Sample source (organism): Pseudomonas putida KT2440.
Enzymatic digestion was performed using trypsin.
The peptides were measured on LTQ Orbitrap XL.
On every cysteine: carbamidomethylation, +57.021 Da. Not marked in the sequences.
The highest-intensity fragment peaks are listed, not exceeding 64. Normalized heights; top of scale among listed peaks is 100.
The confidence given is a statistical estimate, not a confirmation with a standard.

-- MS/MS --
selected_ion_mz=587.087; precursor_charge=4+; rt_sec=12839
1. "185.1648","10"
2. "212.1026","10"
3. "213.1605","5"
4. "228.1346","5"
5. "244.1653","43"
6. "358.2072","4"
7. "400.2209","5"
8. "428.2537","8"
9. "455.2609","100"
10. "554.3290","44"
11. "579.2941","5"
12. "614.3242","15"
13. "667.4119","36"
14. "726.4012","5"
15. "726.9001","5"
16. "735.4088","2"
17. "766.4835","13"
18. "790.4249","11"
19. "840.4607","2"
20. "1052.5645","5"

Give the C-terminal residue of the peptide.
Lysine [K].

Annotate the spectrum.
- 185.1648: internal VI-28
- 212.1026: internal PN
- 213.1605: internal VI
- 228.1346: y4(2+)
- 244.1653: y2
- 358.2072: y3
- 400.2209: internal KDGV
- 428.2537: b4
- 455.2609: y4
- 554.3290: y5
- 614.3242: b5
- 667.4119: y6
- 726.4012: b13(2+)
- 726.9001: b13(2+) 13C
- 766.4835: y7
- 790.4249: b14(2+)
- 1052.5645: b9

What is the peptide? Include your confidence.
{"ALKDWPDLLKDGVQVIVPNPK": "very strong"}

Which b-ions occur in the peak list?
b4, b5, b9, b13 and b14.

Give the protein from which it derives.
Sulfate ABC transporter (sbp-I, Q88EZ5), residues 130 to 150.

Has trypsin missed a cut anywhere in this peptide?
Yes: after K3 and K10 (2 in all).

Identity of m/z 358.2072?
That's y3 at m/z 358.2072, in other words the last 3 residues (NPK), charge 1+.